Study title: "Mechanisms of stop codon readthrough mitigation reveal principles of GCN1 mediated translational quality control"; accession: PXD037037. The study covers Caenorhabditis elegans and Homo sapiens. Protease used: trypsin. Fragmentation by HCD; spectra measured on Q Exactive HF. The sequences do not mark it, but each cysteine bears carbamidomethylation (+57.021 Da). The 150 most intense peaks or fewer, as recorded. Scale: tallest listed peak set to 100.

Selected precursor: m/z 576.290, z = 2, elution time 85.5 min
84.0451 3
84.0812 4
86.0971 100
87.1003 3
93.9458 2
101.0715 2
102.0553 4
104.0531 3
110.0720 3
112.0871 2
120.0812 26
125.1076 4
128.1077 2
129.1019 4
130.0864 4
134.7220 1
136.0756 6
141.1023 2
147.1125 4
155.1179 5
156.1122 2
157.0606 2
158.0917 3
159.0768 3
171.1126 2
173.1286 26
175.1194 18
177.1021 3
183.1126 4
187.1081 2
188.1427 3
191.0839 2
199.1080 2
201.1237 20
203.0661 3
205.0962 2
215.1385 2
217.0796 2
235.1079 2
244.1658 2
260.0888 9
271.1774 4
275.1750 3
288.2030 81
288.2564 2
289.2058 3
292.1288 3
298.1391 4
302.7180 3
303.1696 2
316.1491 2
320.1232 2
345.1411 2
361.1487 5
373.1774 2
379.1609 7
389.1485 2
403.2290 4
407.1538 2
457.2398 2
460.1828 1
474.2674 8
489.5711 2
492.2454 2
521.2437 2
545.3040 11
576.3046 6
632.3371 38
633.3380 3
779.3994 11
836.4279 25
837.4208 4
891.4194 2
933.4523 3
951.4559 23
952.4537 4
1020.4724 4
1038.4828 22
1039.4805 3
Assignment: LSDGFSAADLR (almost certain, 99%)
Modifications: none
Monoisotopic mass: 1150.5619 Da
Bond coverage: 10 of 10
Protein match: Probable 26S proteasome regulatory subunit 10B (rpt-4, O17071)
Location: 351-361
Protein's organism: Caenorhabditis elegans
Measured neutral mass: 1150.565 Da
Order not shown by the fragments: none
Identified fragments: 86.0971 Imm-L/I, 87.1003 Imm-L/I M+1, 112.0871 Imm-R-NH3, 120.0812 Imm-F, 158.0917 y1-NH3+, 159.0768 int SA, 173.1286 a2+, 175.1194 y1+, 177.1021 int GF-CO, 183.1126 b2-H2O+, 201.1237 b2+, 203.0661 int SD, 205.0962 int GF, 235.1079 int FS, 260.0888 int SDG, 271.1774 y2-NH3+, 288.2030 y2+, 289.2058 y2+ M+1, 292.1288 int GFS, 298.1391 b3-H2O+, 316.1491 b3+, 320.1232 int DGF, 345.1411 int SAAD, 373.1774 b4+, 403.2290 y3+, 407.1538 int SDGF, 457.2398 y4-NH3+, 474.2674 y4+, 545.3040 y5+, 632.3371 y6+, 633.3380 y6+ M+1, 779.3994 y7+, 836.4279 y8+, 933.4523 y9-H2O+, 951.4559 y9+, 952.4537 y9+ M+1, 1020.4724 y10-H2O+, 1038.4828 y10+, 1039.4805 y10+ M+1